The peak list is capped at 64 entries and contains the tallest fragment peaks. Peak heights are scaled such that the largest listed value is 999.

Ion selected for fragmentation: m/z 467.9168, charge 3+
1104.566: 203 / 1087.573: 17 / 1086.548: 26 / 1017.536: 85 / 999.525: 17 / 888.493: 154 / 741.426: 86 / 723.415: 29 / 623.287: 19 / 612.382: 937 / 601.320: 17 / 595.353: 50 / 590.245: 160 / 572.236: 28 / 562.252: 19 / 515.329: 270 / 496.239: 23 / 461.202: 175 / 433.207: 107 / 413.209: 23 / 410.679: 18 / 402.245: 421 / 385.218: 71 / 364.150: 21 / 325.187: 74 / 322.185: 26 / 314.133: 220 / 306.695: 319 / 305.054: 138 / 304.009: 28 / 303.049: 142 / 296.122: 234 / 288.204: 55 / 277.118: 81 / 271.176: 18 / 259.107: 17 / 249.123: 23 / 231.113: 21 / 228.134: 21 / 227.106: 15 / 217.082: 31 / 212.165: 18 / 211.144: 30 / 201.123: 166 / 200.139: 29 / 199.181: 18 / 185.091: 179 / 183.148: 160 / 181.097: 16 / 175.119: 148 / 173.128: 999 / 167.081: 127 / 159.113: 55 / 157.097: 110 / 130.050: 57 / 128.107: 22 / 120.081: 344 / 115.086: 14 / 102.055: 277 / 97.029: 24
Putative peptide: SLPSEFEPINLR 0.99
Calculated mass: 1400.7300 Da
Error: -1.0 ppm
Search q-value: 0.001
Residues the ladder does not order: S1-L2
Ions assigned: y1 (175.119), y2 (288.204), y3 (402.245), y4 (515.329), y5 (612.382), y5++ (306.695), y6 (741.426), y7 (888.493), y8 (1017.536), y9 (1104.566), y10++ (601.320), b2 (201.123), y2-NH3 (271.176), y3-NH3 (385.218), y5-NH3 (595.353), y6-H2O (723.415), y8-H2O (999.525), y9-H2O (1086.548), b5-H2O (496.239), a2 (173.128), PS-CO internal (157.097), PS-H2O internal (167.081), LP-CO internal (183.148), PS internal (185.091), IN-CO internal (200.139), LP internal (211.144), SE internal (217.082), IN internal (228.134), EF-CO internal (249.123), EF-H2O internal (259.107), EF internal (277.118), PSE-H2O internal (296.122), PSE internal (314.133), PIN internal (325.187), SEF internal (364.150), PSEF internal (461.202), PSEFE internal (590.245), imm(E) (102.055), imm(F) (120.081)

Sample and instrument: Proteolysis was carried out with trypsin. The fragmentation method was HCD, and the measurements were made on Q Exactive HF.